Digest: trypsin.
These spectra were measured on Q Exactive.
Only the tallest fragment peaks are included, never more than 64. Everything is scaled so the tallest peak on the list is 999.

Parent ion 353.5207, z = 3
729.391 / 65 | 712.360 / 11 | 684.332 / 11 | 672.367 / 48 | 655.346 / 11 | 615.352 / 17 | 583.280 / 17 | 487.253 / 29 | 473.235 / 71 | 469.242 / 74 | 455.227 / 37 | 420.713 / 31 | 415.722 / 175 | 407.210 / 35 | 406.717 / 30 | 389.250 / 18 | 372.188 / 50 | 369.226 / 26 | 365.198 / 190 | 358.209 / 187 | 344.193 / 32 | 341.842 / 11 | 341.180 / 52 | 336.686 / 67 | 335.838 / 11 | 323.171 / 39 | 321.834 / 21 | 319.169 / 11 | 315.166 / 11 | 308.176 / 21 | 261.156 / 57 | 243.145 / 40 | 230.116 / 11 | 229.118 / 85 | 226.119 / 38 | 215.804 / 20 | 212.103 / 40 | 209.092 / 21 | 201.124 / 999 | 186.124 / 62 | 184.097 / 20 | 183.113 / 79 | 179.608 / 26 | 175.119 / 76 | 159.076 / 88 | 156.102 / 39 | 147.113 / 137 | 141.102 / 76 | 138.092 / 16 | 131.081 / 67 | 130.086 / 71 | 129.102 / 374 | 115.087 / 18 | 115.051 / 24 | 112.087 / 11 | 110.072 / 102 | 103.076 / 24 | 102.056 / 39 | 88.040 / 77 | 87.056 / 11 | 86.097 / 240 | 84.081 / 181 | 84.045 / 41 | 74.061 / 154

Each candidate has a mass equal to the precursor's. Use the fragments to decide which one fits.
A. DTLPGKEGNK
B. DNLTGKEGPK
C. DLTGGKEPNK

Option C. Matched fragment ions of the b and y series: 6 for A, 5 for B and 15 for C.

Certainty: very strong, 99%
Explained peaks:
y1 147.113
y1^2 74.061
y2 261.156
y2^2 131.081
y3 358.209
y3^2 179.608
y4 487.253
y5 615.352
y5^2 308.176
y6 672.367
y6^2 336.686
y7 729.391
y7^2 365.198
y8^2 415.722
b2 229.118
y1-H2O 129.102
y1-NH3 130.086
y2-H2O 243.145
y3-NH3 341.180
y4-H2O 469.242
y6-NH3 655.346
y7-NH3 712.360
y8-H2O^2 406.717
y8-NH3^2 407.210
a1 88.040
a2 201.124
int. GG 115.051
int. TG 159.076
int. GK 186.124
int. PN 212.103
int. GKE 315.166
int. TGGK 344.193
int. GGKE 372.188
immonium E-H2O 84.045
immonium K-NH3 84.081
immonium L/I 86.097
immonium N 87.056
immonium E 102.056